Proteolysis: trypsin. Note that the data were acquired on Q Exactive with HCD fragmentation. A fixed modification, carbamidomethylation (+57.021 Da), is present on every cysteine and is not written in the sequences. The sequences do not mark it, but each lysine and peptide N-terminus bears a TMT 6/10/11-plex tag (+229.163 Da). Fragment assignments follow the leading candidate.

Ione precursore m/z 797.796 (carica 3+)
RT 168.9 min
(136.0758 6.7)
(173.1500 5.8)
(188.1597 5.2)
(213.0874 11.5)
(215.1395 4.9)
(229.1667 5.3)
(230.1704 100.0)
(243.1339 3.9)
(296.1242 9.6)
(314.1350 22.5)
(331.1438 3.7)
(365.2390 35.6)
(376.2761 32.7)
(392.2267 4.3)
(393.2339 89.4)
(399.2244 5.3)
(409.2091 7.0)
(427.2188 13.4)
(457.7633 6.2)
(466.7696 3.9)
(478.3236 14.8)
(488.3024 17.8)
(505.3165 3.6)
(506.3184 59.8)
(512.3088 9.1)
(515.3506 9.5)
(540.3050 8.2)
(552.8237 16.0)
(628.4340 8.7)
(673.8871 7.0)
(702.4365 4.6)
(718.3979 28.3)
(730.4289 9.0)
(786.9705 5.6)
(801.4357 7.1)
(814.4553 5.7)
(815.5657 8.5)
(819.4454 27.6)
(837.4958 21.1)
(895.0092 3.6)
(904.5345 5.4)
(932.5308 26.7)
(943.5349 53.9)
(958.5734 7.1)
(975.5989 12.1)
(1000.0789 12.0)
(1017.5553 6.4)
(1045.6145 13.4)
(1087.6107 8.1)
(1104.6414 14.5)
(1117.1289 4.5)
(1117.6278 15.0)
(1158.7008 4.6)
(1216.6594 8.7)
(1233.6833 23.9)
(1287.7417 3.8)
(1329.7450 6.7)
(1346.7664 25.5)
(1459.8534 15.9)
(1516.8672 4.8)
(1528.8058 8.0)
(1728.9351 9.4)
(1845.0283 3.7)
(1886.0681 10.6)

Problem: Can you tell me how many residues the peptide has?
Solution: Length: 16 residues.

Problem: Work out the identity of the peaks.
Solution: 376.2761 y1 +K, 815.5657 y5, 975.5989 y6 +C, 488.3024 y6++, 1104.6414 y7 +E, 552.8237 y7++, 1233.6833 y8 +E, 1346.7664 y9 +L, 673.8871 y9++, 1459.8534 y10 +L, 730.4289 y10++, 786.9705 y11++ +L, 837.4958 y12++ +T, 895.0092 y13++ +D, 1886.0681 y14 +P, 943.5349 y14++, 1000.0789 y15++ +L, 393.2339 b1 +Y, 506.3184 b2 +L, 718.3979 b4 +PD, 819.4454 b5 +T, 932.5308 b6 +L, 1045.6145 b7 +L, 1158.7008 b8 +L, 1287.7417 b9 +E, 515.3506 y2-NH3, 628.4340 y3-NH3, 958.5734 y6-NH3, 1087.6107 y7-NH3, 1216.6594 y8-NH3, 1329.7450 y9-NH3, 801.4357 b5-H2O, 365.2390 a1, 478.3236 a2, 904.5345 a6, 213.0874 int PD, 215.1395 int TL, 243.1339 int LE, 296.1242 int PDT-H2O, 314.1350 int PDT, 331.1438 int CGL, 427.2188 int LPDT, 540.3050 int PDTLL, 136.0758 immonium Y, 230.1704 intact tag

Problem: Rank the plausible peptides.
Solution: YLPDTLLLEECGLLRK
P(correct): 0.99

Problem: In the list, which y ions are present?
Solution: y1, y5, y6, y7, y8, y9, y10, y11, y12, y13, y14 and y15.

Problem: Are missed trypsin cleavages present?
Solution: The peptide has 1, after R15.

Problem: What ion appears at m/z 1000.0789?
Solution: It is y15++ at m/z 1000.0789: the last 15 residues (LPDTLLLEECGLLRK), charge 2+.

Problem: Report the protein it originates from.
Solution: Catechol O-methyltransferase (COMT, P21964), residues 197 to 212.